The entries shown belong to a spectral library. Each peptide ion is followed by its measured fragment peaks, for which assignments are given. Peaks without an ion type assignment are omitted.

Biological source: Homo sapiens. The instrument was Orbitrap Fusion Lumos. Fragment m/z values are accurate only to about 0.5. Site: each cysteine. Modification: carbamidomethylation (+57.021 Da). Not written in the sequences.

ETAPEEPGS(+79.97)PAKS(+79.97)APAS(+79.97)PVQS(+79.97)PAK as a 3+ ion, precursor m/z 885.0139
129.2=61 [y1-H2O]
147.1=26 [y1]
203.1=25 [a2]
213.1=100 [b2-H2O]
231.2=30 [b2]
284.1=62 [b3-H2O]
297.2=29 [y3-H2O]
315.2=66 [y3]
384.3=26 [y4-H3PO4]
438.4=28 [y8-H3PO4++]
482.3=40 [y4]
510.2=29 [b5-H2O]
571.3=63 [y10++]
708.4=41 [y7-H3PO4]
785.0=31 [y21+++]
789.6=40 [y15-H3PO4++ or y14++]
806.4=69 [y7]
807.4=34 [y7 isotope]
852.2=60 [p-H3PO4+++]
875.4=34 [y8-H3PO4 or b17-H3PO4++]
901.6=86 [y17-H3PO4++]
946.4=25 [y9-H3PO4]
950.1=69 [y18-H3PO4++ or y17++]
973.5=29 [y8 or b19-H3PO4++]
1043.6=42 [y10-H3PO4]
1114.4=32 [y11-H3PO4]
1127.7=25 [y21-H3PO4++ or y20++]
1141.5=38 [y10]
Confidence in the match: 0.95

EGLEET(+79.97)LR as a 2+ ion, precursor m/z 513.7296
169.1=24 [b2-H2O]
175.1=54 [y1]
187.2=17 [b2]
288.3=100 [y2]
371.2=27 [y3-H3PO4]
464.5=31 [p-H3PO4++]
469.3=18 [y3]
500.4=42 [y4-H3PO4]
501.3=15 [y4-H3PO4 isotope]
598.4=15 [y4]
629.3=23 [y5-H3PO4]
Confidence in the match: 0.99